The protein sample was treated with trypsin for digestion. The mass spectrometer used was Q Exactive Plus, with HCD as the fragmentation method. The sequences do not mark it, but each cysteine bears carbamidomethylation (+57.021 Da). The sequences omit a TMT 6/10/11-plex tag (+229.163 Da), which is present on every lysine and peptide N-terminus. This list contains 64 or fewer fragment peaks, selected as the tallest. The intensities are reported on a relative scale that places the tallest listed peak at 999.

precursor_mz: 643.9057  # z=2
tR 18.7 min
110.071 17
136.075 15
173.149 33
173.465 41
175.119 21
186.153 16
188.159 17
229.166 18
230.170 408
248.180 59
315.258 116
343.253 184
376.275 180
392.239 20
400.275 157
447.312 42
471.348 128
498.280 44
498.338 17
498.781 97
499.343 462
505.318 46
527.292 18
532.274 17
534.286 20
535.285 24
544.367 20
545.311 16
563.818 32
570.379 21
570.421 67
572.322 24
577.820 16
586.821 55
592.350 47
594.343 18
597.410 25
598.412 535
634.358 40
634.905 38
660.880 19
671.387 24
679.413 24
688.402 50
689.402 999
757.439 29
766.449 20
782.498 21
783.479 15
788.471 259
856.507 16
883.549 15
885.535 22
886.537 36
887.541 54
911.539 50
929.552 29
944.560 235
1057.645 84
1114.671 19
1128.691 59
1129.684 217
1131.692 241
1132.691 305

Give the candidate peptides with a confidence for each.
1) LGVVPSEK (near certain)

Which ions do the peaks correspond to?
| m/z | ion |
|---|---|
| 689.402 | y4 |
| 598.412 | b4 |
| 499.343 | b3 |
| 230.170 | tag ion |
| 788.471 | y5 |
| 944.560 | y7 |
| 343.253 | b1 |
| 376.275 | y1 |
| 400.275 | b2 |
| 471.348 | a3 |
| 315.258 | a1 |
| 570.421 | a4 |
| 887.541 | y6 |
| 911.539 | b7 |
| 592.350 | y3 |
| 505.318 | y2 |
| 634.905 | precursor-H2O++ |
| 671.387 | y4-H2O |
| 782.498 | b6 |
| 883.549 | a7 |

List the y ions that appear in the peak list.
y1, y2, y3, y4, y5, y6 and y7.

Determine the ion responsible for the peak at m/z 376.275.
The identity of the m/z 376.275 peak is y1: the last residue (K), charge 1+.